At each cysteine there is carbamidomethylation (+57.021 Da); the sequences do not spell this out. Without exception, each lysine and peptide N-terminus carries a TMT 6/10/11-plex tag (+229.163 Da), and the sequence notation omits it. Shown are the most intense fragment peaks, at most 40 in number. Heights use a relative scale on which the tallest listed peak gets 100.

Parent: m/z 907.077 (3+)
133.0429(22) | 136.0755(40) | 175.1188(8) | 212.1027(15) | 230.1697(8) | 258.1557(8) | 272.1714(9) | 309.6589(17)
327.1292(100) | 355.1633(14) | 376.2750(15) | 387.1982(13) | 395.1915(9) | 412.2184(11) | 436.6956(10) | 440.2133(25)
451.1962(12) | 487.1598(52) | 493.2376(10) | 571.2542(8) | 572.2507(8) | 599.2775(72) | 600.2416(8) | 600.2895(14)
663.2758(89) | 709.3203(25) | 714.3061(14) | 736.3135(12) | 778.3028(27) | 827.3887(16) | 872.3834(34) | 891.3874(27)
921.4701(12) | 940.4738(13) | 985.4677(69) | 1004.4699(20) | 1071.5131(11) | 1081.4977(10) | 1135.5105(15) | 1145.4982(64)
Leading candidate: TACM(ox)YICPNDLMILDPDEM(ox)R
Conf.: very strong
Matched intensity: 86%
Cleavages seen: 11 of 19
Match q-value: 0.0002
Taxon: Oceanidesulfovibrio marinus
Observed mass: 2718.209 Da
Order taken from the database: T1-M4, P8-L11, P16-D17, E18-M19
Annotated peaks: 133.04 [immonium C(cam)], 136.08 [immonium Y], 175.12 [y1], 212.10 [PN internal], 230.17 [cleaved tag], 258.16 [y2-CH4SO], 327.13 [PND internal], 387.20 [y3-CH4SO], 440.21 [PNDL internal], 451.20 [y3], 487.16 [CPND internal], 571.25 [PNDLM internal], 599.28 [y5-CH4SO], 663.28 [y5], 709.32 [b4], 714.31 [y6-CH4SO], 778.30 [y6], 827.39 [y7-CH4SO], 872.38 [b5], 891.39 [y7], 921.47 [b6-CH4SO], 940.47 [y8-CH4SO], 985.47 [b6], 1004.47 [y8], 1071.51 [y9-CH4SO], 1081.50 [b7-CH4SO], 1135.51 [y9], 1145.50 [b7]

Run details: The sample originates from Oceanidesulfovibrio marinus. Cells lysed by sonication in 8 M urea; reduced, alkylated, trypsin digested; TMT labelled, pooled; high-pH reverse-phase fractionation; nanoLC-MS/MS on Q Exactive Plus, NSI positive mode, data-dependent acquisition. The peptides result from digestion with trypsin. Instrument and fragmentation method: Q Exactive Plus, HCD.